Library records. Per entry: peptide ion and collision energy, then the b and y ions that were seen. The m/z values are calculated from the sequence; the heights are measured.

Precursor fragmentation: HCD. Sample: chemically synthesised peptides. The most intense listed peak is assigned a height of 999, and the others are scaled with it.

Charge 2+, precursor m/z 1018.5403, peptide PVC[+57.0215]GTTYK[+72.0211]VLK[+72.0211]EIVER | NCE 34
• 1679.921 : 560 (y13)
• 1622.900 : 252 (y12)
• 1521.852 : 670 (y11)
• 1420.805 : 762 (y10)
• 1257.741 : 957 (y9)
• 1057.625 : 999 (y8)
• 958.557 : 826 (y7)
• 845.473 : 523 (y6)
• 645.357 : 312 (y5)
• 516.314 : 255 (y4)
• 414.181 : 414 (b4)
• 403.230 : 255 (y3)
• 304.162 : 125 (y2)
• 197.128 : 481 (b2)
• 175.119 : 404 (y1)

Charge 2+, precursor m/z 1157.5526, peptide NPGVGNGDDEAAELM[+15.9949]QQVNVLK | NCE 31
• 1946.912 : 91 (y18)
• 1718.827 : 116 (y15)
• 1603.800 : 73 (y14)
• 1488.773 : 24 (y13)
• 1359.730 : 188 (y12)
• 1288.693 : 99 (y11)
• 1226.492 : 135 (b13)
• 1217.656 : 377 (y10)
• 1100.531 : 473 (y21(2+))
• 1097.449 : 145 (b12)
• 1088.613 : 290 (y9)
• 1052.005 : 241 (y20(2+))
• 955.375 : 318 (b10)
• 945.449 : 101 (y17(2+))
• 828.494 : 235 (y7)
• 826.333 : 110 (b9)
• 700.435 : 56 (y6)
• 680.369 : 45 (y12(2+))
• 572.377 : 209 (y5)
• 539.257 : 96 (b6)
• 473.308 : 302 (y4)
• 425.214 : 529 (b5)
• 368.193 : 574 (b4)
• 359.265 : 64 (y3)
• 269.124 : 375 (b3)
• 260.197 : 999 (y2)
• 212.103 : 767 (b2)
• 147.113 : 718 (y1)

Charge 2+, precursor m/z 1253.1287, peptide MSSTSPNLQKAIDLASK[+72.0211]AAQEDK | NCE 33
• 1431.733 : 709 (y13)
• 1360.695 : 499 (y12)
• 1247.611 : 999 (y11)
• 1132.584 : 276 (y10)
• 1019.500 : 455 (y9)
• 948.463 : 719 (y8)
• 661.315 : 469 (y6)
• 590.278 : 375 (y5)
• 519.241 : 151 (y4)
• 147.113 : 308 (y1)

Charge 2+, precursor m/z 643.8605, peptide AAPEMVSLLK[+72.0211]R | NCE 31
• 1144.639 : 133 (y9)
• 1112.602 : 4 (b10)
• 1047.587 : 316 (y8)
• 918.544 : 750 (y7)
• 912.486 : 7 (b9)
• 799.402 : 3 (b8)
• 787.504 : 599 (y6)
• 688.435 : 999 (y5)
• 686.318 : 8 (b7)
• 608.342 : 17 (y10(2+))
• 601.403 : 230 (y4)
• 599.286 : 32 (b6)
• 572.823 : 628 (y9(2+))
• 556.805 : 1 (b10(2+))
• 500.217 : 48 (b5)
• 488.319 : 246 (y3)
• 459.776 : 9 (y7(2+))
• 394.255 : 3 (y6(2+))
• 375.235 : 161 (y2)
• 369.177 : 56 (b4)
• 344.721 : 1 (y5(2+))
• 240.134 : 35 (b3)
• 175.119 : 234 (y1)
• 143.081 : 128 (b2)

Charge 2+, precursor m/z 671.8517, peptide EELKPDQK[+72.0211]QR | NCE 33
• 1168.584 : 5 (b9)
• 1084.611 : 32 (y8)
• 971.527 : 76 (y7)
• 843.432 : 999 (y6)
• 746.379 : 31 (y5)
• 712.351 : 14 (b6)
• 631.352 : 131 (y4)
• 607.330 : 11 (y9(2+))
• 542.809 : 55 (y8(2+))
• 503.294 : 15 (y3)
• 500.271 : 8 (b4)
• 486.267 : 134 (y7(2+))
• 422.220 : 55 (y6(2+))
• 372.177 : 48 (b3)
• 303.178 : 10 (y2)
• 259.092 : 218 (b2)
• 175.119 : 40 (y1)

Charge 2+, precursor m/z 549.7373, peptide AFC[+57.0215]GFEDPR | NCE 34
• 880.362 : 103 (y7)
• 720.331 : 133 (y6)
• 663.310 : 22 (y5)
• 516.241 : 17 (y4)
• 387.199 : 8 (y3)
• 379.143 : 17 (b3)
• 272.172 : 999 (y2)
• 219.113 : 52 (b2)
• 175.119 : 154 (y1)

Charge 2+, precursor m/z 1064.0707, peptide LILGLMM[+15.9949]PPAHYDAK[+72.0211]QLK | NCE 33
• 1730.860 : 21 (y14)
• 1617.776 : 25 (y13)
• 1486.736 : 79 (y12)
• 1339.700 : 999 (y11)
• 1242.648 : 200 (y10)
• 1145.595 : 67 (y9)
• 1074.558 : 73 (y8)
• 950.987 : 26 (y16(2+))
• 937.499 : 130 (y7)
• 894.445 : 21 (y15(2+))
• 788.441 : 25 (b7)
• 774.436 : 94 (y6)
• 743.872 : 43 (y12(2+))
• 670.354 : 317 (y11(2+))
• 659.409 : 124 (y5)
• 641.405 : 58 (b6)
• 621.828 : 27 (y10(2+))
• 588.372 : 50 (y4)
• 510.365 : 115 (b5)
• 397.281 : 251 (b4)
• 388.255 : 40 (y3)
• 340.259 : 18 (b3)
• 260.197 : 77 (y2)
• 227.175 : 220 (b2)
• 147.113 : 76 (y1)

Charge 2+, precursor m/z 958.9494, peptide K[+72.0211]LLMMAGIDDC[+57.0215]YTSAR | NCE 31
• 1359.567 : 3 (y12)
• 1157.489 : 106 (y10)
• 1045.542 : 3 (b9)
• 930.515 : 8 (b8)
• 858.891 : 7 (y15(2+))
• 817.431 : 24 (b7)
• 760.410 : 23 (b6)
• 745.807 : 4 (y13(2+))
• 689.372 : 41 (b5)
• 597.299 : 29 (y5)
• 558.332 : 131 (b4)
• 434.236 : 67 (y4)
• 427.292 : 999 (b3)
• 333.188 : 85 (y3)
• 314.207 : 669 (b2)
• 246.156 : 62 (y2)
• 175.119 : 152 (y1)

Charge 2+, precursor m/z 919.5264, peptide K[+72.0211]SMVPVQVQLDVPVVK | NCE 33
• 1637.929 : 10 (y15)
• 1550.897 : 18 (y14)
• 1419.857 : 52 (y13)
• 1320.789 : 816 (y12)
• 1223.736 : 38 (y11)
• 1124.667 : 97 (y10)
• 996.609 : 110 (y9)
• 897.540 : 96 (y8)
• 842.444 : 19 (b7)
• 819.468 : 123 (y15(2+))
• 769.482 : 65 (y7)
• 714.385 : 9 (b6)
• 710.432 : 14 (y13(2+))
• 660.898 : 45 (y12(2+))
• 656.398 : 65 (y6)
• 615.317 : 13 (b5)
• 562.837 : 8 (y10(2+))
• 541.371 : 146 (y5)
• 535.289 : 18 (b9(2+))
• 518.264 : 149 (b4)
• 442.302 : 366 (y4)
• 419.196 : 999 (b3)
• 288.155 : 389 (b2)
• 246.181 : 79 (y2)
• 147.113 : 74 (y1)

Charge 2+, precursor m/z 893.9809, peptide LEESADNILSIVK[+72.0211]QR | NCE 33
• 1544.828 : 85 (y13)
• 1415.785 : 163 (y12)
• 1328.753 : 164 (y11)
• 1257.716 : 323 (y10)
• 1142.689 : 238 (y9)
• 1072.516 : 20 (b10)
• 1028.646 : 191 (y8)
• 915.562 : 999 (y7)
• 872.400 : 60 (b8)
• 802.478 : 756 (y6)
• 759.316 : 64 (b7)
• 715.446 : 218 (y5)
• 645.273 : 32 (b6)
• 602.362 : 328 (y4)
• 530.246 : 18 (b5)
• 503.294 : 304 (y3)
• 459.209 : 26 (b4)
• 372.177 : 78 (b3)
• 303.178 : 118 (y2)
• 243.134 : 388 (b2)
• 175.119 : 587 (y1)

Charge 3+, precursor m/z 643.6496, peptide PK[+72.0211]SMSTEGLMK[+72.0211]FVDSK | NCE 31
• 1134.517 : 155 (b10)
• 1096.571 : 153 (y9)
• 1039.549 : 96 (y8)
• 1003.477 : 19 (b9)
• 926.465 : 580 (y7)
• 890.392 : 148 (b8)
• 848.402 : 128 (b14(2+))
• 833.371 : 256 (b7)
• 795.425 : 500 (y6)
• 741.354 : 52 (b12(2+))
• 603.281 : 60 (b5)
• 595.309 : 588 (y5)
• 516.249 : 217 (b4)
• 463.736 : 148 (y7(2+))
• 448.240 : 322 (y4)
• 417.189 : 244 (b7(2+))
• 398.216 : 116 (y6(2+))
• 385.208 : 350 (b3)
• 349.172 : 286 (y3)
• 302.144 : 26 (b5(2+))
• 298.176 : 541 (b2)
• 234.145 : 764 (y2)
• 147.113 : 999 (y1)

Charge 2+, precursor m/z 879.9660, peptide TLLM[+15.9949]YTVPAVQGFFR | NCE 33
• 1284.674 : 156 (y11)
• 1121.610 : 254 (y10)
• 1020.562 : 148 (y9)
• 921.494 : 873 (y8)
• 526.277 : 105 (y4)
• 328.223 : 103 (b3)
• 322.187 : 111 (y2)
• 215.139 : 375 (b2)
• 175.119 : 999 (y1)

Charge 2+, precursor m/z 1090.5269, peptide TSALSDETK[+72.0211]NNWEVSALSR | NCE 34
• 1807.846 : 256 (y15)
• 1476.744 : 276 (y12)
• 1375.696 : 213 (y11)
• 1175.580 : 446 (y10)
• 1061.537 : 368 (y9)
• 947.495 : 309 (y8)
• 761.415 : 272 (y7)
• 632.373 : 323 (y6)
• 533.304 : 457 (y5)
• 446.272 : 245 (y4)
• 375.235 : 462 (y3)
• 262.151 : 276 (y2)
• 260.124 : 307 (b3)
• 175.119 : 999 (y1)